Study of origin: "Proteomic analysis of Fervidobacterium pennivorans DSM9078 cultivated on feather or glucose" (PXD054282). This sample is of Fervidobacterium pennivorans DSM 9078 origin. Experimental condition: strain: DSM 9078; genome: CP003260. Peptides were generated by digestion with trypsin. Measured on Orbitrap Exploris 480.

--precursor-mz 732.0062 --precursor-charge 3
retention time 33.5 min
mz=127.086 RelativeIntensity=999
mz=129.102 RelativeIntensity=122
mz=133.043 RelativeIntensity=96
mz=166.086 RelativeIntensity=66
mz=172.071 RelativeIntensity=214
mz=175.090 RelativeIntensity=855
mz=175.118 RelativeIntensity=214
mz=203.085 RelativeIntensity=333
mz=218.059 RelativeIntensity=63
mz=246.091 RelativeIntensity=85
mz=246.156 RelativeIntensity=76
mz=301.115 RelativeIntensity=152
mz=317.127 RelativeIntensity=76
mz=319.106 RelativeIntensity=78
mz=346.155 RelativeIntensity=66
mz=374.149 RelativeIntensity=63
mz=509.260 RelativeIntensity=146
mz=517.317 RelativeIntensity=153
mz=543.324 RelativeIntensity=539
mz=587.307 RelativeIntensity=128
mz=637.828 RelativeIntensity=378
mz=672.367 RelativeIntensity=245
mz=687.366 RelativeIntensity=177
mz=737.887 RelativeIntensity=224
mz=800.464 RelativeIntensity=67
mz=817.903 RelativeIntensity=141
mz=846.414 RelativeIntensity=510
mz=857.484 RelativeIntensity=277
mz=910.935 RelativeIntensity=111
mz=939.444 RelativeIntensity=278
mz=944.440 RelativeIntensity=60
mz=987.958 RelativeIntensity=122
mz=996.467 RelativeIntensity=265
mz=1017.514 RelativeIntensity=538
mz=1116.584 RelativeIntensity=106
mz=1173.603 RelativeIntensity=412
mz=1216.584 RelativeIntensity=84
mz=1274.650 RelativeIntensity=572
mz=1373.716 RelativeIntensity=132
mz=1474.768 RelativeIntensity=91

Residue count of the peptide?
It contains 21 residues.

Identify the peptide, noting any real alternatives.
AMNGEGC[+57.0215]TVTGVC[+57.0215]GKEPTVAR - 99%

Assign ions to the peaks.
y1+ +R = 175.118; y2+ +A = 246.156; y5+ +PTV = 543.324; y6+ +E = 672.367; y7+ +K = 800.464; y8+ +G = 857.484; y9+ +C[+57.0215] = 1017.514; y9++ = 509.260; y10+ +V = 1116.584; y11+ +G = 1173.603; y11++ = 587.307; y12+ +T = 1274.650; y12++ = 637.828; y13+ +V = 1373.716; y13++ = 687.366; y14+ +T = 1474.768; y14++ = 737.887; y15++ +C[+57.0215] = 817.903; y16++ +G = 846.414; y17++ +E = 910.935; y18++ +G = 939.444; y19++ +N = 996.467; b2+ +AM = 203.085; b3+ +N = 317.127; b4+ +G = 374.149; y19-NH3++ = 987.958; a2+ = 175.090; a4+ = 346.155; int. NG = 172.071; int. GC[+57.0215] = 218.059; int. MN = 246.091; int. NGE = 301.115; int. GC[+57.0215]T = 319.106; imm(C(cam)) = 133.043

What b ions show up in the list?
b2, b3 and b4.